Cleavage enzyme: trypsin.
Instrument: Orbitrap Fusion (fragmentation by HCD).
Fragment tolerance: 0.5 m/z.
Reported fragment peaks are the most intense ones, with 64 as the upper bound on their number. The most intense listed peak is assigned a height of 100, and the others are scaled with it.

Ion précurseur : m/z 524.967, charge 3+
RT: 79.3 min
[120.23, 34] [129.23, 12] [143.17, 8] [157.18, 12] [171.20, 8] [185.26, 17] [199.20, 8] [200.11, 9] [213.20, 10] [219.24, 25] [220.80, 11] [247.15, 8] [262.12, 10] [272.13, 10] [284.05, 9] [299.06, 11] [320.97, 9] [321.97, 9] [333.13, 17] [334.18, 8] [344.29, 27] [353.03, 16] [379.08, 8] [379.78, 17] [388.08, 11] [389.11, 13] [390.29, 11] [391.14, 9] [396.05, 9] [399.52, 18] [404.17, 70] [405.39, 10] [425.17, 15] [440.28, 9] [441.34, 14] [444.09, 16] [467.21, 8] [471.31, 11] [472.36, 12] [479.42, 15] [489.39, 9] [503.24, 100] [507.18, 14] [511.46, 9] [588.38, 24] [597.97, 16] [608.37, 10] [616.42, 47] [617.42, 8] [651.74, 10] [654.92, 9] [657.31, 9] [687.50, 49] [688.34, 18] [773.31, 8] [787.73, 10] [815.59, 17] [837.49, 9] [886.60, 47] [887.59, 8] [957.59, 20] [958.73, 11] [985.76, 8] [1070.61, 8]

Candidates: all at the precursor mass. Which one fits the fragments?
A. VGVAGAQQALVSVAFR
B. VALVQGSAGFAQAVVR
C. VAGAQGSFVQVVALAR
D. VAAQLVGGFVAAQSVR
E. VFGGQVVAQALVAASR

Pick E, VFGGQVVAQALVAASR. For the b and y ions, the match counts are 4 for A, 8 for B, 3 for C, 2 for D and 16 for E.

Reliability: 99%
Interpreted peaks:
503.24,y5
404.17,y4
687.50,y7
616.42,y6
886.60,y9 or b9
120.23,imm(F)
219.24,a2
588.38,b6
957.59,b10
688.34,y7 M+1
333.13,y3
379.78,b8^2
815.59,y8
444.09,y9^2 or b9^2
479.42,b10^2
472.36,b5-NH3
157.18,y1-H2O
471.31,b5-H2O
958.73,b10 M+1
262.12,y2
489.39,b5
1070.61,b11
617.42,y6 M+1
247.15,b2
985.76,y10